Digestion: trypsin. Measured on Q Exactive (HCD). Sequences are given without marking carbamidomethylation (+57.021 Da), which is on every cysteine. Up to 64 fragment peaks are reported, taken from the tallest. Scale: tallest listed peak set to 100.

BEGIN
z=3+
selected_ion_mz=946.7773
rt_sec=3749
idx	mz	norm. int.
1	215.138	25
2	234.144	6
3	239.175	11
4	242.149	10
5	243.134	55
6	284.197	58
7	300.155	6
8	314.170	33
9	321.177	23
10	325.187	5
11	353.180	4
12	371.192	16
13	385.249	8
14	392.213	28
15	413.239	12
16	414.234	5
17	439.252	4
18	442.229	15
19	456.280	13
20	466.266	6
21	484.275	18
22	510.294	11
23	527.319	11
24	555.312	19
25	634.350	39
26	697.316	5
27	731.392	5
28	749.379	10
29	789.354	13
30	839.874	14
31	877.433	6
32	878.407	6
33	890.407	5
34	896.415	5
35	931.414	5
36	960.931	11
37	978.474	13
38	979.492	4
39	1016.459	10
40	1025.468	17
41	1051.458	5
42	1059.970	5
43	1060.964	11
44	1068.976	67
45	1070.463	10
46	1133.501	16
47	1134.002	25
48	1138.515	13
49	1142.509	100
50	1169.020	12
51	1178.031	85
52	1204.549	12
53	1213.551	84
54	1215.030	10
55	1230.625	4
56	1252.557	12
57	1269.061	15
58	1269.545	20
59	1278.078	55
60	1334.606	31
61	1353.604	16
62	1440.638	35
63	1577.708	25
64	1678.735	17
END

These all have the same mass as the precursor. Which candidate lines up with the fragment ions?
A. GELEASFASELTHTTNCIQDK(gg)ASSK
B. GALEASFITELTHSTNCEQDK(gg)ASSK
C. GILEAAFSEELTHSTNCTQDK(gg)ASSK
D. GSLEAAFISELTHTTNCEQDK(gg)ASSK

Answer: C
b and y ions matched in the spectrum: 7 for A, 10 for B, 28 for C and 7 for D.

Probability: 0.99
Assigned peaks: 1142.509 (y19++) | 1178.031 (y20++) | 1213.551 (y21++) | 1068.976 (y18++) | 284.197 (b3) | 243.134 (internal-LE) | 1278.078 (y22++) | 634.350 (y5) | 1440.638 (y12) | 314.170 (internal-LEA) | 1334.606 (y23++) | 392.213 (y4) | 1134.002 (y19-NH3++) | 1577.708 (y13) | 215.138 (internal-LT) | 321.177 (y3) | 1269.545 (y22-NH3++) | 555.312 (b6) | 484.275 (b5) | 1025.468 (y17++) | 1678.735 (y14) | 1133.501 (y19-H2O++) | 1353.604 (y11) | 1269.061 (y22-H2O++) | 839.874 (y14++) | 1138.515 (y9) | 978.474 (y8) | 456.280 (a5) | 789.354 (y13++) | 1204.549 (y21-H2O++) | 413.239 (b4) | 1169.020 (y20-H2O++) | 1252.557 (y10) | 527.319 (a6) | 960.931 (y16++) | 1016.459 (y17-H2O++) | 749.379 (y6) | 466.266 (b5-H2O) | 234.144 (y2) | 877.433 (y7) | 1059.970 (y18-H2O++) | 896.415 (y15++)